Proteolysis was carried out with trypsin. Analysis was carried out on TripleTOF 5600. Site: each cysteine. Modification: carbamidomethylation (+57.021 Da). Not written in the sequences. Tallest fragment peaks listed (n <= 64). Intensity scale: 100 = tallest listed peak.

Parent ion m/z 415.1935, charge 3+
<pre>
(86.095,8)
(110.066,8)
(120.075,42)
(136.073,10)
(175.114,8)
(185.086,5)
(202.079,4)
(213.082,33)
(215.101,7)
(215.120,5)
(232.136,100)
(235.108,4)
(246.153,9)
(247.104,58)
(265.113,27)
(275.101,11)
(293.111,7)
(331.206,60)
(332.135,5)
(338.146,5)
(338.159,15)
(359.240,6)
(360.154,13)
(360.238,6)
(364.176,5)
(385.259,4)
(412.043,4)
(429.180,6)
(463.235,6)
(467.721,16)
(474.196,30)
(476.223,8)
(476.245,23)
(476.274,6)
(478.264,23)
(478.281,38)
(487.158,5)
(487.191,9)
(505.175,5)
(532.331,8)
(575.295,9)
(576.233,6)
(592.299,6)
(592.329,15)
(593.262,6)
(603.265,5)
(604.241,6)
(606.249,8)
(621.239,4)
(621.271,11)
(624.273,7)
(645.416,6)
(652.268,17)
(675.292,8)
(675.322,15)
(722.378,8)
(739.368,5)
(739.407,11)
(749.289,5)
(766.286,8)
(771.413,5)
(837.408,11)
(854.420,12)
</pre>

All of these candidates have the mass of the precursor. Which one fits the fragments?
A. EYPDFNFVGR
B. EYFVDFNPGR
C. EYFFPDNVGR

Best fit: A

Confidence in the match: secure, 99%
Ions assigned:
331.21,y3
478.28,y4
592.33,y5
739.41,y6
854.42,y7
476.25,y8^2
293.11,b2
652.27,b5
215.12,y2-NH3
575.30,y5-NH3
722.38,y6-NH3
837.41,y7-NH3
467.72,y8-NH3^2
275.10,b2-H2O
487.19,b4-H2O
749.29,b6-NH3
265.11,a2
624.27,a5
621.27,internal PDFNF